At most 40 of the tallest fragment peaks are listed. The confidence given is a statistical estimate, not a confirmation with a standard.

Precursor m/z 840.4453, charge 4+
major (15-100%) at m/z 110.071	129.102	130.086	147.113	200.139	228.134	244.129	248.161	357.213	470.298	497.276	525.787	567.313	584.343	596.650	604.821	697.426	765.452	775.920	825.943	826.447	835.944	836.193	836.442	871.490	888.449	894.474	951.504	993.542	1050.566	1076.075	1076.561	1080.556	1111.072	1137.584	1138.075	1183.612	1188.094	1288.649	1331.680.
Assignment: KDLLNISSLTDEEIHTLLDSAGPMKELFTK, 99%
Modifications: none
Molecular formula: C148H244N36O50S
Monoisotopic mass: 3357.7378 Da
Bond coverage: 15 of 29
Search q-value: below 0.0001
Protein: Aspartate carbamoyltransferase catalytic subunit (pyrB, B2ULR3)
Annotation: 147.113 y1 | 248.161 y2 | 765.452 y6 | 993.542 y8 | 497.276 y8(2+) | 1050.566 y9 | 525.787 y9(2+) | 604.821 y11(2+) | 825.943 y15(2+) | 894.474 y16(2+) | 596.650 y16(3+) | 1188.094 y21(2+) | 1331.680 y24(2+) | 244.129 b2 | 357.213 b3 | 470.298 b4 | 584.343 b5 | 697.426 b6 | 871.490 b8 | 1183.612 b22(2+) | 129.102 y1-18 | 130.086 y1-17 | 567.313 b5-17 | 1111.072 b20-17(2+) | 1288.649 b24-18(2+) | 835.944 precursor-18(4+) | 836.193 precursor-17(4+) | 200.139 internal LN-28 | 228.134 internal LN | 110.071 immonium H | 826.447 y15(2+) iso1 | 836.442 precursor-17(4+) iso1

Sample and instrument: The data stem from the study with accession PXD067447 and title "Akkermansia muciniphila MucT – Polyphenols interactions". The sample was obtained from Akkermansia muciniphila ATCC BAA-835. Experimental condition: strain: MucT (ATCC BAA-835); material: cells; medium: basal medium; treatment: vehicle control; time: 12 h. For digestion, trypsin was used. MS instrument: Orbitrap Exploris 480 | fragmentation: HCD.